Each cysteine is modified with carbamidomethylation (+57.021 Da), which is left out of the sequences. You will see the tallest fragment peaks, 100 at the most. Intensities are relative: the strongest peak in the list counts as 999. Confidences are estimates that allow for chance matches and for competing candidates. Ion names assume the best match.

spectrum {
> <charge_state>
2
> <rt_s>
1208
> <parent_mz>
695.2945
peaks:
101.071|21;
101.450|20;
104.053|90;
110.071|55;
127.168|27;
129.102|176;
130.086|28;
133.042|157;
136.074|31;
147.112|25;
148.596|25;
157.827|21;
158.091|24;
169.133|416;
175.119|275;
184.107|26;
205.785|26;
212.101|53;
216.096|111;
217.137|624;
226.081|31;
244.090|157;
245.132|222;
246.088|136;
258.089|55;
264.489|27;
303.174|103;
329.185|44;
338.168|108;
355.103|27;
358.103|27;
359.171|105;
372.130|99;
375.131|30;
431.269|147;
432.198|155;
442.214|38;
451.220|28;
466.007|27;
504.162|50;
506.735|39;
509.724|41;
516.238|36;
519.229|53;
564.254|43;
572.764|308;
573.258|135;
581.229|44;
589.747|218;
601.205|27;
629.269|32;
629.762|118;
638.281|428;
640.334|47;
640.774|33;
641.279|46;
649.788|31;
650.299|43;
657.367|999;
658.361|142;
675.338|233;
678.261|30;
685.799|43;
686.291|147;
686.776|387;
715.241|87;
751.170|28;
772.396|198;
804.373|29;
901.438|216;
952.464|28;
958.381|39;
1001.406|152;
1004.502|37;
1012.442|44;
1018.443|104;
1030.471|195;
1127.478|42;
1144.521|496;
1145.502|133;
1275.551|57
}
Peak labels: 175.119 y1 +R; 432.198 y3 +PC; 675.338 y5 +SR; 338.168 y5++; 1018.443 y8 +PMD; 509.724 y8++; 589.747 y9++ +C; 1275.551 y10 +P; 638.281 y10++; 212.101 b2 +NP; 372.130 b3 +C; 715.241 b6 +PMD; 958.381 b8 +SR; 158.091 y1-NH3; 1001.406 y8-NH3; 581.229 y9-NH3++; 629.269 y10-H2O++; 629.762 y10-NH3++; 355.103 b3-NH3; 184.107 a2; 686.291 precursor-H2O++; 686.776 precursor-NH3++; 601.205 int(PCPMD); 104.053 M immonium; 133.042 C(cam) immonium
Candidate: NPCPMDSRPCR
Probability: 0.98
Next best: none
Mods: only the fixed ones; Molecular formula: C53H88N20O18S3; Backbone bonds with an ion: 6 of 10; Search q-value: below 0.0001; From protein: Fibulin-7 (FBLN7, Q53RD9); Residues the ladder does not order: P4-D6, S7-R8, P9-C10

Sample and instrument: The sample was taken from Homo sapiens. Conditions of this sample: material: tumor tissue; clinical group: adamantinomatous craniopharyngioma. Cleaved with trypsin. The peptide ions were fragmented by HCD; the mass spectrometer was Q Exactive Plus.